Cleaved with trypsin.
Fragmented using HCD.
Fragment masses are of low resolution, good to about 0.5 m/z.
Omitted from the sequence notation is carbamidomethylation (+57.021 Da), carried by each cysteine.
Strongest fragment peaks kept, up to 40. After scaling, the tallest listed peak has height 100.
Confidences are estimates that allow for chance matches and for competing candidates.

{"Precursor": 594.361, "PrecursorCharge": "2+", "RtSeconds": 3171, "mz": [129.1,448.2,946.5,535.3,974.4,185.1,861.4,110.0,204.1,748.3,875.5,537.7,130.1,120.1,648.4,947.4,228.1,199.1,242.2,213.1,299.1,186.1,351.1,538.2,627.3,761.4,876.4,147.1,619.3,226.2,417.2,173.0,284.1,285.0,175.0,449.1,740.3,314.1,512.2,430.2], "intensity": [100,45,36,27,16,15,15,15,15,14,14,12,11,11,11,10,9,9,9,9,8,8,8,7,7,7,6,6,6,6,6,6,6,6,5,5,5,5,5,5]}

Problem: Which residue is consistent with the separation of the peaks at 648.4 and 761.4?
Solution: Here the gap is 113.0, a match for leucine or isoleucine (L/I) with its residue mass of 113.1.

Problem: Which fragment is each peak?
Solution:
147.1,y1 +K
204.1,y2 +G
351.1,y3 +F
448.2,y4 +P
535.3,y5 +S
648.4,y6 +L
761.4,y7 +L
875.5,y8 +N
946.5,y9 +A
537.7,y10^2 +K
242.2,b2 +IK
740.3,b7
129.1,y1-H2O
430.2,y4-H2O
120.1,immonium F
449.1,y4 isotope
876.4,y8 isotope
947.4,y9 isotope

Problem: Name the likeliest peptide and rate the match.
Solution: IKANLLSPFGK [0.99]